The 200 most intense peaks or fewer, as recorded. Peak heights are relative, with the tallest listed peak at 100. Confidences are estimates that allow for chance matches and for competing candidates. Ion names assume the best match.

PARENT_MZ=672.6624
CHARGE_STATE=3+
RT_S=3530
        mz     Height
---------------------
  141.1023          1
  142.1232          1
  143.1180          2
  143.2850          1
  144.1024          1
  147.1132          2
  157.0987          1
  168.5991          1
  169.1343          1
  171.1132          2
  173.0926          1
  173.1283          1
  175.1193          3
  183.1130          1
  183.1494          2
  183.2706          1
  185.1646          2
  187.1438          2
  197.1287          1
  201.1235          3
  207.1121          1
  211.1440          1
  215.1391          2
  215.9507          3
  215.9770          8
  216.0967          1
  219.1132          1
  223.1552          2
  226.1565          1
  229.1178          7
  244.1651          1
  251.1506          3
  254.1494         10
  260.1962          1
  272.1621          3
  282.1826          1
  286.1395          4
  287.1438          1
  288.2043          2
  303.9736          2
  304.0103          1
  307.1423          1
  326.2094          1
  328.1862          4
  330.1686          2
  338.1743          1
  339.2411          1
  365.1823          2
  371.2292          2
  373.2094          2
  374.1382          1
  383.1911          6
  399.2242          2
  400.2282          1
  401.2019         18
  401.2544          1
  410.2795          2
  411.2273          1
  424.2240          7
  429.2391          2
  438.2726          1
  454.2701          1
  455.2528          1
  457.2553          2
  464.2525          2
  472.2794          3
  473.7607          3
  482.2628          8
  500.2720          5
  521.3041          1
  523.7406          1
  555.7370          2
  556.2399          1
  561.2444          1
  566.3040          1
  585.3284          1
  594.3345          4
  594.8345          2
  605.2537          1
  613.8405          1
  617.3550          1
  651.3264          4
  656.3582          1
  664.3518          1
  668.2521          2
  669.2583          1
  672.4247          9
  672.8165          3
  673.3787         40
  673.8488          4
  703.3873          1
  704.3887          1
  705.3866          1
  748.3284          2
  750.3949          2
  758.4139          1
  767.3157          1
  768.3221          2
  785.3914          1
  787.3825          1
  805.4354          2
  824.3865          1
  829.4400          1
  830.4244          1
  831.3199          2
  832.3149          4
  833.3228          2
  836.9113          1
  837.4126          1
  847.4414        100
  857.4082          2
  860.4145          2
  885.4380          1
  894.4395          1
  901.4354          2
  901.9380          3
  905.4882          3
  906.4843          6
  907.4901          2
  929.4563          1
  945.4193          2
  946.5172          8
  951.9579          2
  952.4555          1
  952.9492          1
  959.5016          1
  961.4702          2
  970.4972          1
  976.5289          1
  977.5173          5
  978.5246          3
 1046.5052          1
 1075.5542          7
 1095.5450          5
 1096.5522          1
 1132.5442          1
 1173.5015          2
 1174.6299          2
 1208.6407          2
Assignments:
- y1, 147.1132
- a2, 187.1438
- b2-H2O, 197.1287
- b2, 215.1391
- y2, 260.1962
- y6, 758.4139
- y13++, 787.3825
- y14++, 836.9113
- y14++ M+1, 837.4126
- y15++, 901.4354
- y15++ M+1, 901.9380
- y16++, 951.9579
- y16++ M+1, 952.4555
- y16++ M+2, 952.9492
- y8, 970.4972
- b9, 1046.5052
Call: ITEVARM(+15.99)DNPDTFYSLK
P(correct): 90%
Calculated mass: 2014.9670 Da; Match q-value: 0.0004; Measured neutral mass: 2014.965 Da; Residues whose order the peaks leave open: A5-N9, P10-D11, T12-S15
Probably co-isolated: VGPLATTSPVLC(+57.02)K/2 at m/z 671.87, with b2 157.0987, b5 438.2726, y6 703.3873, y8 905.4882, y9 976.5289

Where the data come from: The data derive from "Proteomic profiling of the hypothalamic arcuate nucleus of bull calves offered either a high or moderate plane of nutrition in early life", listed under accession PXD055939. Origin (species): Bos taurus. Conditions of this sample: material: hypothalamic arcuate nucleus. The digest was prepared with trypsin. The instrument was Q Exactive HF, and the fragmentation method was HCD.